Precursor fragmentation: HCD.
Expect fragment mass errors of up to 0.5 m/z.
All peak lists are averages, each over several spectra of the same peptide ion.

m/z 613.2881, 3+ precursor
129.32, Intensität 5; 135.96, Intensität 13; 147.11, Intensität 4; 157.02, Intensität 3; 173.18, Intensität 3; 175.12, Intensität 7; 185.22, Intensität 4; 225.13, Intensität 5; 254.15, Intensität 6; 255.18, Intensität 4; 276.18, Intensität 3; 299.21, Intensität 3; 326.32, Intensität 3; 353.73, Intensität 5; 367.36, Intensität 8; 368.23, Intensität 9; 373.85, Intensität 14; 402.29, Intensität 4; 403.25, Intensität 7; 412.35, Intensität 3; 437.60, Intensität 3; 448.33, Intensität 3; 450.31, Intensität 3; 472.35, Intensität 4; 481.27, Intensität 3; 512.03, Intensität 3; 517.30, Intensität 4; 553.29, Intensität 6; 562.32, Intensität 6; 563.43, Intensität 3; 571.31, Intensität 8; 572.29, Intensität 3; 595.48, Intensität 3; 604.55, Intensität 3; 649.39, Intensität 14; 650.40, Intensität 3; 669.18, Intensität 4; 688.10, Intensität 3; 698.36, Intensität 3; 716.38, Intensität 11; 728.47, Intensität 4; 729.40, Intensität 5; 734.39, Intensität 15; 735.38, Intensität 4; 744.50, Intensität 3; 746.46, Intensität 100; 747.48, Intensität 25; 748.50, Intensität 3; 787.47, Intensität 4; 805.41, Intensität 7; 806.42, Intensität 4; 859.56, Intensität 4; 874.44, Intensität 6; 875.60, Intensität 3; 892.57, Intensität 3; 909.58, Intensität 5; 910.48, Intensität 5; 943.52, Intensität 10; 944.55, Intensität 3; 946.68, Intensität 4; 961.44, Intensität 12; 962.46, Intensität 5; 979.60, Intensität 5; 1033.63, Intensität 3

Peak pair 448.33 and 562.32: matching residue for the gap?
Observed 113.99, residue mass 114.04, matched to asparagine (N).

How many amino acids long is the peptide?
Length: 17 residues.

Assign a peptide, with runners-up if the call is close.
#1 SHTTGSYASSLPSNLC(cam)R (confidence 99%)

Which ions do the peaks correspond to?
135.96: immonium Y, 175.12: y1, 225.13: b2, 326.32: b3, 373.85: y6 2+, 403.25: b8 2+, 448.33: y3, 517.30: y9 2+, 562.32: y4, 563.43: y4 13C, 571.31: b6, 572.29: b6 13C, 595.48: b12 2+, 649.39: y5, 650.40: y5 13C, 716.38: b7-H2O, 729.40: y6-NH3, 734.39: b7, 735.38: b7 13C, 746.46: y6, 747.48: y6 13C, 805.41: b8, 806.42: b8 13C, 859.56: y7, 874.44: b9-H2O, 875.60: b9-H2O 13C, 892.57: b9, 946.68: y8, 961.44: b10-H2O, 962.46: b10-H2O 13C, 979.60: b10, 1033.63: y9

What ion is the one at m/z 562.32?
The ion y4 gives the peak at m/z 562.32; it corresponds to the last 4 residues (NLCR), charge 1+.

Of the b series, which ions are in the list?
b2, b3, b6, b7, b8, b9, b10 and b12.

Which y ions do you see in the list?
y1, y3, y4, y5, y6, y7, y8 and y9.

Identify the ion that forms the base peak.
The m/z 746.46 peak is y6, meaning the last 6 residues (PSNLCR), charge 1+.